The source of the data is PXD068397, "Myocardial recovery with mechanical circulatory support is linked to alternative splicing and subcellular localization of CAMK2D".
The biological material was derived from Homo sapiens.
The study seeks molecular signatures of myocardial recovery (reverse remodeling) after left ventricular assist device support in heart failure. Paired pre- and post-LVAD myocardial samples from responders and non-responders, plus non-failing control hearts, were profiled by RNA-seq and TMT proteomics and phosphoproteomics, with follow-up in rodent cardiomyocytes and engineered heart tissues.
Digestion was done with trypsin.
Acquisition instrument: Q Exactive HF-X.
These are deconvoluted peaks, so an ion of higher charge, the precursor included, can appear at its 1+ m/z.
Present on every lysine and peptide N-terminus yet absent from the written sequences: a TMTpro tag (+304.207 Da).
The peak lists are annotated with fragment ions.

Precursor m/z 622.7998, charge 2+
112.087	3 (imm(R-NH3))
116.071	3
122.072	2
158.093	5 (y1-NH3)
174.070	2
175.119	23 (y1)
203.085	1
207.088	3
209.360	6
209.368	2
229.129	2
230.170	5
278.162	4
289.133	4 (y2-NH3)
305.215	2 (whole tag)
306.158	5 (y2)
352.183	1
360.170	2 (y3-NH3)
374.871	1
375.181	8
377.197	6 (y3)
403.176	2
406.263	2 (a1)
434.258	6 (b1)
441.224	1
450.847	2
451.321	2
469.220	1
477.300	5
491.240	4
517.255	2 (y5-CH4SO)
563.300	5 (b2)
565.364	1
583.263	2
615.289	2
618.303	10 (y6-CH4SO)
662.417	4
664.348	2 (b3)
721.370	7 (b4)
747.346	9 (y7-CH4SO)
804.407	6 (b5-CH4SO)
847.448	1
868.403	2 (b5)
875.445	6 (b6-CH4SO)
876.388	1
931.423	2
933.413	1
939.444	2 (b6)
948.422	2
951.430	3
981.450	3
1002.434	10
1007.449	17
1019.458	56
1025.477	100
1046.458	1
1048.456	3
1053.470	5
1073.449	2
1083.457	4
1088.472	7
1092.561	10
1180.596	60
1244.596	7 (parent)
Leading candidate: EETGM(ox)AMR 0.90
PTMs: oxidation on M5 | Chemical formula: C43[13C]7H86N12[15N]2O18S2 | Calculated mass: 1243.5861 Da | Share of listed intensity explained: 25% | Bond coverage: 7 of 7 | Protein's organism: Homo sapiens | Order not fixed by the main ion series: none